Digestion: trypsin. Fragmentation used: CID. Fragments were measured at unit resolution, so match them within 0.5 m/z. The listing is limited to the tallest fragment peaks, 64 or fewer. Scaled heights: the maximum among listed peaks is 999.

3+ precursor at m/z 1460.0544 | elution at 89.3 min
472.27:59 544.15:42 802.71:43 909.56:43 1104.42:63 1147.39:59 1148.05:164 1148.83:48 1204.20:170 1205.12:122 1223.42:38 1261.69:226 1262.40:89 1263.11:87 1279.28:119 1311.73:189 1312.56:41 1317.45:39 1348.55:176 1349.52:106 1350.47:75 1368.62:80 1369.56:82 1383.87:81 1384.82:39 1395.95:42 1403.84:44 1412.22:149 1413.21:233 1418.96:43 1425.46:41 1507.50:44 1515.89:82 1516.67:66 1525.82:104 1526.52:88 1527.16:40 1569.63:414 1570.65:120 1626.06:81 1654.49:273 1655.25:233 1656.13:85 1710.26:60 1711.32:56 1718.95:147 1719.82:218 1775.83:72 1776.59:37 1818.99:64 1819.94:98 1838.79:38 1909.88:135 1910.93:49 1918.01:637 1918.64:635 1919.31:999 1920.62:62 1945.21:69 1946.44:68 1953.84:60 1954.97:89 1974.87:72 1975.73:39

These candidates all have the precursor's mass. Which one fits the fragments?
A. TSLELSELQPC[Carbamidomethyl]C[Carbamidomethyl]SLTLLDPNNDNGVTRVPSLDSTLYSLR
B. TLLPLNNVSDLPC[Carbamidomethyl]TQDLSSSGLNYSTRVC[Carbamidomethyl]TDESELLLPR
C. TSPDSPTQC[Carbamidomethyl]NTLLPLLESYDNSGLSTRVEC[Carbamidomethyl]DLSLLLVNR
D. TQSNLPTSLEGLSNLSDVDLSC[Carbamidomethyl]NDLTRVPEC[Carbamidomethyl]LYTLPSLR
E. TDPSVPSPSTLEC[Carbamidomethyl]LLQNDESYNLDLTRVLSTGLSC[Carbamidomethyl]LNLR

D
Matches among the b and y ions: 9 for A, 7 for B, 4 for C, 22 for D and 4 for E.

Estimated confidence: almost certain
Fragment assignments:
472.27  y4
544.15  b5
802.71  y13 2+
909.56  y15 2+
1148.05  y19 2+
1204.20  y20 2+
1261.69  y21 2+
1279.28  y34 3+
1348.55  y11
1349.52  y11 isotope
1368.62  y23 2+
1383.87  y37 3+
1412.22  y24 2+
1515.89  b28 2+
1525.82  y26 2+
1569.63  y27 2+
1626.06  y28 2+
1654.49  y29 2+
1718.95  y30 2+
1818.99  y32 2+
1918.01  y34 2+
1954.97  b19-NH3
1974.87  y35 2+